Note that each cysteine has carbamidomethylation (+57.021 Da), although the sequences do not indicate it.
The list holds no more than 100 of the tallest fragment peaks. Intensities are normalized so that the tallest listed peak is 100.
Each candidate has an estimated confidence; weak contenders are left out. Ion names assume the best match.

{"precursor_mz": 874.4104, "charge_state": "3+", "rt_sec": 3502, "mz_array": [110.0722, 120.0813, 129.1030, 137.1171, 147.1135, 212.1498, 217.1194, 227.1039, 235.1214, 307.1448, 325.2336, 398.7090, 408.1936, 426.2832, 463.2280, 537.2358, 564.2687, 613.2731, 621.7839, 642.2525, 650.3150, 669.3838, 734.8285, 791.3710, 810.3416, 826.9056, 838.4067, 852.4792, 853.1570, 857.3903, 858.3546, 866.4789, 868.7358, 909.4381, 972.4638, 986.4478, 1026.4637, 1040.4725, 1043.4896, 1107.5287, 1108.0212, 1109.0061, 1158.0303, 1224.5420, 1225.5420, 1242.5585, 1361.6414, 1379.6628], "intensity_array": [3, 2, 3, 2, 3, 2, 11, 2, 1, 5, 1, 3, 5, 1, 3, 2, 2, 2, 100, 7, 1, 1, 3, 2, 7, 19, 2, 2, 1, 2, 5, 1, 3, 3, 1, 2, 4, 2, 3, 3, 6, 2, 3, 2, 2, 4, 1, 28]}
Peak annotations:
- b11 2+, 621.7839
- y12, 1379.6628
- b20 2+ M+1, 1108.0212
- y2, 307.1448
- y3, 408.1936
- b11, 1242.5585
- b20 2+, 1107.5287
- parent-NH3 3+, 868.7358
- y1-H2O, 129.1030
- y1, 147.1135
- b13 2+, 734.8285
- b21 2+, 1158.0303
- b8 2+, 463.2280
- y8, 909.4381
- b7 2+, 398.7090
- b14 2+, 791.3710
- y7, 838.4067
- int PE, 227.1039
- y9, 1040.4725
- b11-NH3 2+, 613.2731
- y4, 537.2358
- b18 2+, 986.4478
- b11-NH3, 1225.5420
- b11-H2O, 1224.5420
- b10 2+, 564.2687
- y12-H2O, 1361.6414
- y5, 650.3150
Proposed peptide: RRPGEAEEMADPELMASTLETCK [0.99]
Molecular formula: C106H177N31O40S3 | Monoisotopic mass: 2620.1931 Da | Mass error: +6.2 ppm | Explained intensity: 72% | Bonds covered: 13 of 22 | Protein match: Nucleolar pre-ribosomal-associated protein 1 (URB1, O60287) | Protein's organism: Homo sapiens | Neutral mass: 2620.209 Da

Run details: The analysed material came from Homo sapiens. The sample: extract: whole proteome; method: triplex SILAC (light/medium/heavy), basic reversed-phase fractionation, Q Exactive; silac mix: light DMSO, medium lenalidomide 1 uM, heavy lenalidomide 10 uM; fraction: 16. The protease here was trypsin. Which fragmentation method? HCD.